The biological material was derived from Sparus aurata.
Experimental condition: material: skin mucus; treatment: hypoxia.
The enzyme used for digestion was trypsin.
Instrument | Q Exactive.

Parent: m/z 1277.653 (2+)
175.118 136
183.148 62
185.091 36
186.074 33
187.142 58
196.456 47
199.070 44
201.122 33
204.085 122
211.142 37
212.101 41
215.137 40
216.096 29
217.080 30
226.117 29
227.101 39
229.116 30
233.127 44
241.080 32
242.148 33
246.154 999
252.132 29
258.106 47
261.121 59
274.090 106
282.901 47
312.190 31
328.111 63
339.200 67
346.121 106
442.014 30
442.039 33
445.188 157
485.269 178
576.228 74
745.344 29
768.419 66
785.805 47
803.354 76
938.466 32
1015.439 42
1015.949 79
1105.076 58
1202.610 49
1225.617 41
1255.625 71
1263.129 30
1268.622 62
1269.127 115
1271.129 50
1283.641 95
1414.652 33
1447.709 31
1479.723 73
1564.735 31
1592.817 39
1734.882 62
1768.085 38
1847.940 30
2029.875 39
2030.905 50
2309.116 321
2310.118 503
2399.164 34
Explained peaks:
175.12 → y1
187.14 → TL-CO internal
199.07 → b2-H2O
201.12 → EV-CO internal
215.14 → TL internal
217.08 → b2
229.12 → EV internal
242.15 → ALG internal
246.15 → y2
328.11 → b3-H2O
346.12 → b3
445.19 → b4
576.23 → b5
803.35 → b7
938.47 → y8
1105.08 → y20++
1268.62 → precursor-H2O++
1269.13 → precursor-NH3++
1283.64 → y11
1479.72 → y13-NH3
1592.82 → y14-NH3
1734.88 → y16-NH3
2309.12 → b21
2310.12 → b21 13C
Matches:
1. (+42.01)-SSEVMNIAALGRPFTLGMLYDAR (confidence 90%)
PTMs: acetylation on the N-terminus | Calculated monoisotopic mass: 2553.2720 Da | Share of listed intensity explained: 62% | Bond coverage: 9 of 22 | Order taken from the database: S1-S2, N6-I7, A8-R12, P13-T15, L16-D21